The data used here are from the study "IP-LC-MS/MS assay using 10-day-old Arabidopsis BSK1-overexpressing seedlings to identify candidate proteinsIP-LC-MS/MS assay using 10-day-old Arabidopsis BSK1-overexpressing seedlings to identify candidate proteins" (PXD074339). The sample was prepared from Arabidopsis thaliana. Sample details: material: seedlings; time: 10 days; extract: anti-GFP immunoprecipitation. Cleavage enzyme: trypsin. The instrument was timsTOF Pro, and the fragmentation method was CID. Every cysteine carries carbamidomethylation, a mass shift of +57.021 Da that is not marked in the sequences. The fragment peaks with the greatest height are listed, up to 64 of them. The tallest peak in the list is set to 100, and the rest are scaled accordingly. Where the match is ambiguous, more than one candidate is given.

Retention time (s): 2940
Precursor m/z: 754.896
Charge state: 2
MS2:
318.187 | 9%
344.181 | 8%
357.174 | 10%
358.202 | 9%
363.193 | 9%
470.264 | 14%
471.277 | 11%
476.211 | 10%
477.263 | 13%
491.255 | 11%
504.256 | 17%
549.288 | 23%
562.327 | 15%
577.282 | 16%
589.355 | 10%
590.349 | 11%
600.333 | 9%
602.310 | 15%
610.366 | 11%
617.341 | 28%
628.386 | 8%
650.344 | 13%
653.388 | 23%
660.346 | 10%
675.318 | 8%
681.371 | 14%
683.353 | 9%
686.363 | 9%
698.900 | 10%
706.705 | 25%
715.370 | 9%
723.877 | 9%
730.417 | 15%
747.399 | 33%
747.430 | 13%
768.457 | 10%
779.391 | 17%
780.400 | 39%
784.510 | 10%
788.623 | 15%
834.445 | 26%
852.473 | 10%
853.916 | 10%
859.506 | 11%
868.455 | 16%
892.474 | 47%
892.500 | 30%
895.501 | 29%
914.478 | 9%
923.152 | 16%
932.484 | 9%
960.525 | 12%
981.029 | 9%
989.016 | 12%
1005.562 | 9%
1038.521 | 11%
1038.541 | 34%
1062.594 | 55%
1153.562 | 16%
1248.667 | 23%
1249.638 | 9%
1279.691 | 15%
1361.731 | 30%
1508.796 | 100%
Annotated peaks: y3 = 363.19 | y5 = 549.29 | y6 = 650.34 | y7 = 779.39 | y8 = 892.47 | y9 = 1005.56 | y10 = 1062.59 | y12 = 1248.67 | y13 = 1361.73 | y13²⁺ = 681.37 | b3 = 318.19 | b5 = 504.26 | b6 = 617.34 | b7 = 730.42 | b9 = 960.53 | precursor = 1508.80
Candidate: FLGEGLIETSVESK
Confidence in the match: high
Modified residues: none | Molecular formula: C67H109N15O24 | Calculated monoisotopic mass: 1507.7770 Da | Explained intensity: 38% | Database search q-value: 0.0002 | Neutral mass: 1507.777 Da | Stretches of unproven order: S10-V11, E12-K14